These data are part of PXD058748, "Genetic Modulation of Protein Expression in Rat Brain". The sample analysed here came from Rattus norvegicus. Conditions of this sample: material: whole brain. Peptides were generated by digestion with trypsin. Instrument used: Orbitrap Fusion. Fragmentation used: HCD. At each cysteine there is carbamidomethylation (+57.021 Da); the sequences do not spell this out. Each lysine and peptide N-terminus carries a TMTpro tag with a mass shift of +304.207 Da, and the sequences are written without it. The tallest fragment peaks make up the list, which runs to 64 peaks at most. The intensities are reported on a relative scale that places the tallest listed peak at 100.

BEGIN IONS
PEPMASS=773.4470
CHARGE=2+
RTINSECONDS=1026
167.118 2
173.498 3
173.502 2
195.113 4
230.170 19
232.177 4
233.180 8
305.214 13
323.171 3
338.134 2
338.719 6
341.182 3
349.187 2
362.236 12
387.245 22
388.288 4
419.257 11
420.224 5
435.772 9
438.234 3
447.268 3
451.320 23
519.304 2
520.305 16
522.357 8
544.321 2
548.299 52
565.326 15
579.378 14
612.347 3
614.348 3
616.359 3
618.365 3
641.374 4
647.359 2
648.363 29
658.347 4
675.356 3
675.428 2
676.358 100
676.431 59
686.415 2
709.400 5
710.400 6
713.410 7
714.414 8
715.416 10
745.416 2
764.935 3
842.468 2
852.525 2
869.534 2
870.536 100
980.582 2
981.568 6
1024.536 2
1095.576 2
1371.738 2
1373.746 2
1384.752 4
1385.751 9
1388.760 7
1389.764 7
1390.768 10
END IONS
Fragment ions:
m/z 167.12: int. PP-CO
m/z 195.11: int. PP
m/z 305.21: whole tag
m/z 323.17: int. QPP
m/z 349.19: int. PPPG
m/z 362.24: b1
m/z 387.25: y5++
m/z 419.26: b2
m/z 420.22: int. QPPP
m/z 435.77: y6++
m/z 451.32: y1
m/z 520.31: a3
m/z 522.36: y2
m/z 548.30: b3
m/z 579.38: y3
m/z 648.36: a4
m/z 658.35: b4-H2O
m/z 676.36: b4
m/z 676.43: y4
m/z 764.94: precursor-NH3++
m/z 870.54: y6
m/z 981.57: y7-NH3
m/z 1024.54: b8
m/z 1095.58: b9
Shortlist: {"GGEQPPPGAK": "99%"}
Modifications: only the fixed ones; Elemental formula: C56[13C]14H114N14[15N]4O20; Error: -0.9 ppm; Explained intensity: 73%; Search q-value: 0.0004